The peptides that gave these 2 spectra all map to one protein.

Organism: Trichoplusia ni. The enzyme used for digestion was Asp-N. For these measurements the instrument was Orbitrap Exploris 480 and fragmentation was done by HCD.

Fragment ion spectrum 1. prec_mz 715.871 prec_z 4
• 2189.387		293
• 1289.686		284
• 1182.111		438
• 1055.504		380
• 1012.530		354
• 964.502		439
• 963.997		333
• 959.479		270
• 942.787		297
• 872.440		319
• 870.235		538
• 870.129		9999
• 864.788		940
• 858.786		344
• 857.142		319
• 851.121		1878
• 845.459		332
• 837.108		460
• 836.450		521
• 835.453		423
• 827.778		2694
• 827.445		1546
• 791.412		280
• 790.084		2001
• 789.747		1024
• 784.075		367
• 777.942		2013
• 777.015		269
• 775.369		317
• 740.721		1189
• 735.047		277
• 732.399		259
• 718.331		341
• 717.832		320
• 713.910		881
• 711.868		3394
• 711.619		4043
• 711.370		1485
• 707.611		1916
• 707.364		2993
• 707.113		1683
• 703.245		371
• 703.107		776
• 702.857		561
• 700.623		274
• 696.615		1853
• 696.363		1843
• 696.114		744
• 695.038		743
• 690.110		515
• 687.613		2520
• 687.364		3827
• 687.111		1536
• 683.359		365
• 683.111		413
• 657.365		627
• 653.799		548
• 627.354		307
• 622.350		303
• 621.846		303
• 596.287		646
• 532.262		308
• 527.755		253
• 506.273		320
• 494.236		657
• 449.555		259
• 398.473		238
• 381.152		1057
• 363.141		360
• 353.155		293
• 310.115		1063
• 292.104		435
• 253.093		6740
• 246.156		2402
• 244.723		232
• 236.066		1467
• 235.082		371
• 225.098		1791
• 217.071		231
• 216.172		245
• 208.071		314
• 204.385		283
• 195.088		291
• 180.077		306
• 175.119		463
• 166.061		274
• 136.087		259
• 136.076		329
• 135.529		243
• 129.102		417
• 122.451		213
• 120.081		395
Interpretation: DHGALFHRQEDQLATLQQQLREAR
Estimated probability: 0.99
Lower-ranked matches: n/a
Peak assignments: 120.081 is imm. F; 175.119 is y(1); 195.088 is int(HG); 225.098 is a(2); 235.082 is b(2)-H2O; 246.156 is y(2); 253.093 is b(2); 292.104 is b(3)-H2O; 310.115 is b(3); 353.155 is a(4); 363.141 is b(4)-H2O; 381.152 is b(4); 494.236 is b(5); 506.273 is y(8)-NH3²⁺; 596.287 is b(10)²⁺; 621.846 is y(10)²⁺; 622.350 is y(10)²⁺ isotope; 627.354 is y(5)-NH3; 653.799 is b(11)²⁺; 657.365 is y(11)²⁺; 687.111 is y(23)⁴⁺; 687.364 is y(23)⁴⁺ isotope; 687.613 is y(23)⁴⁺ 2nd isotope; 695.038 is y(17)³⁺; 711.370 is p-H2O⁴⁺; 711.619 is p-NH3⁴⁺; 711.868 is p-NH3⁴⁺ isotope; 713.910 is y(12)²⁺; 717.832 is b(12)²⁺; 718.331 is b(12)²⁺ isotope; 740.721 is y(18)³⁺; 777.942 is y(13)²⁺; 789.747 is y(19)³⁺; 790.084 is y(19)³⁺ isotope; 827.445 is y(20)³⁺; 827.778 is y(20)³⁺ isotope; 835.453 is y(14)²⁺; 851.121 is y(21)³⁺; 870.129 is y(22)³⁺; 872.440 is b(22)³⁺; 963.997 is y(16)²⁺; 964.502 is y(16)²⁺ isotope

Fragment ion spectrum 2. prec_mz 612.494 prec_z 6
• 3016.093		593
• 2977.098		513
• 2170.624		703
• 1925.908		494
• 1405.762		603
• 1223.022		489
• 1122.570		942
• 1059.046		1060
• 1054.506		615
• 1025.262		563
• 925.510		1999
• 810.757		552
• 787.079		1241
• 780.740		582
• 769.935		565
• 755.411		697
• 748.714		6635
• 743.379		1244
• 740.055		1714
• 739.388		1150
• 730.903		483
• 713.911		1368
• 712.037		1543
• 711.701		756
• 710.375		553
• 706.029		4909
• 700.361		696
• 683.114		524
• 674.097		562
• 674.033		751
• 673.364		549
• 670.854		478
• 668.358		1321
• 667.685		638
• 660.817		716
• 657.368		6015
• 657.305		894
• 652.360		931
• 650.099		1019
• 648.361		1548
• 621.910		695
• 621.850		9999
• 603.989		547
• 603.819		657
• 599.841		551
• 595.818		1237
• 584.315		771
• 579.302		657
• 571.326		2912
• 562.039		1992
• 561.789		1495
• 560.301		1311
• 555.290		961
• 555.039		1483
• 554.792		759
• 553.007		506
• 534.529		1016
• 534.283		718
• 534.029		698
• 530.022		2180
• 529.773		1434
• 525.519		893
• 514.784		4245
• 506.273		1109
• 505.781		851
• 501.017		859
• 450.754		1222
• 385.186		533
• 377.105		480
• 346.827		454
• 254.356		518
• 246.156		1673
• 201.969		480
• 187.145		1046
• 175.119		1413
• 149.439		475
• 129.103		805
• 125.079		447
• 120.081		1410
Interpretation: DLRAQLLDHGALFHRQEDQLATLQQQLREAR
Estimated probability: 0.99
Lower-ranked matches: n/a
Peak assignments: 120.081 is imm. F; 175.119 is y(1); 246.156 is y(2); 385.186 is int(QQQ); 450.754 is y(7)²⁺; 505.781 is y(8)-H2O²⁺; 506.273 is y(8)-NH3²⁺; 514.784 is y(8)²⁺; 560.301 is b(10)²⁺; 571.326 is y(9)²⁺; 584.315 is b(5); 595.818 is b(11)²⁺; 621.850 is y(10)²⁺; 648.361 is y(11)-H2O²⁺; 652.360 is b(12)²⁺; 657.368 is y(11)²⁺; 667.685 is b(17)³⁺; 706.029 is b(18)³⁺; 713.911 is y(12)²⁺; 748.714 is b(19)³⁺; 755.411 is y(6)-NH3; 925.510 is b(8); 1122.570 is b(19)²⁺

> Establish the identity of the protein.
Rab GTPase-binding effector protein 1 isoform X1 (LOC113502180, A0A7E5WFD3).

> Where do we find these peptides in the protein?
DLRAQLLDHGALFHRQEDQLATLQQQLREAR (390-420), DHGALFHRQEDQLATLQQQLREAR (397-420).

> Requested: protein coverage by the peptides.
A total of 31 of 585 residues (5%).